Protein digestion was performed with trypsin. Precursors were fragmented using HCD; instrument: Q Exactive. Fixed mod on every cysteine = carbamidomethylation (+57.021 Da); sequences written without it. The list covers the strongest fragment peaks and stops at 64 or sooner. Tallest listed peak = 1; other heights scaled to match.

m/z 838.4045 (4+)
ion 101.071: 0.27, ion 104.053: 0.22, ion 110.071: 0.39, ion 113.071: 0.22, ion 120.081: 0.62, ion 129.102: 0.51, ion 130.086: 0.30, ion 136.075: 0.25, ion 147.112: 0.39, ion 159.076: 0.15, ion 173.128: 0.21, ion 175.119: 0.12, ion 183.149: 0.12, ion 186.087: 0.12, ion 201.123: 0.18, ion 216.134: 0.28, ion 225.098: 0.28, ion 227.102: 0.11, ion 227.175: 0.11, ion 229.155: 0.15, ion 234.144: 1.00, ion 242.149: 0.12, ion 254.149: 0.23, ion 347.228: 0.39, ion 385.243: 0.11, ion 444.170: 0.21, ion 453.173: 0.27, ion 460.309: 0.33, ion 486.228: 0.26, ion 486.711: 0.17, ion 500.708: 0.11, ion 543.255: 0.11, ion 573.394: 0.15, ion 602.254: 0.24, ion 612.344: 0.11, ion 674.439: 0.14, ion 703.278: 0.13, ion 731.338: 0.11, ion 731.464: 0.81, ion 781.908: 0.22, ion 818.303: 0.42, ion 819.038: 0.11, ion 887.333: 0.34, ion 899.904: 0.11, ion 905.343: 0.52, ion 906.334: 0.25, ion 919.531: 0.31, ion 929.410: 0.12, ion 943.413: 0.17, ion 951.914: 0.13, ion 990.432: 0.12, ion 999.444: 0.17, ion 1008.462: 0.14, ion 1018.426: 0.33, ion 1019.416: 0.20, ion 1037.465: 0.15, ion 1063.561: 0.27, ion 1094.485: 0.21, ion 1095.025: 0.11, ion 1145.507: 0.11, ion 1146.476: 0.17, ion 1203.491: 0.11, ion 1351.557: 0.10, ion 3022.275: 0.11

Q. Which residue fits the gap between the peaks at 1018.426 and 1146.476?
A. Measured gap 128.050 versus residue mass 128.059: a match to glutamine (Q).

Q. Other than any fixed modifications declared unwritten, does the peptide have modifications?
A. No, there is none to report.

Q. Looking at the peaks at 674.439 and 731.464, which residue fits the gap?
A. That is a gap of 57.025, so it matches glycine (G) (residue mass 57.021).

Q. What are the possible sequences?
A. REAEGCDSLQGFQISHSLGGGTGSGMGTLLISK (0.99)

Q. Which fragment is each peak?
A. 234.144 is y2; 731.464 is y7; 120.081 is immonium F; 905.343 is b8; 129.102 is y1-H2O; 818.303 is b7; 347.228 is y3; 147.112 is y1; 110.071 is immonium H; 887.333 is b8-H2O; 1018.426 is b9; 460.309 is y4; 919.531 is y9; 130.086 is y1-NH3; 225.098 is internal SH; 216.134 is y2-H2O; 453.173 is b8^2; 1063.561 is y11; 101.071 is immonium Q; 486.228 is b4; 602.254 is b11^2; 104.053 is immonium M; 444.170 is b8-H2O^2; 173.128 is internal SL-CO; 201.123 is internal SL; 943.413 is b17-NH3^2; 1146.476 is b10; 999.444 is b18-H2O^2; 573.394 is y5; 159.076 is internal GT; 1008.462 is b18^2; 674.439 is y6; 703.278 is b6; 951.914 is b17^2; 990.432 is a9; 186.087 is internal QG; 242.149 is internal LQ; 227.175 is internal LL; 1203.491 is b11; 899.904 is b16-NH3^2; 385.243 is internal GTLL; 500.708 is b9-H2O^2; 543.255 is b5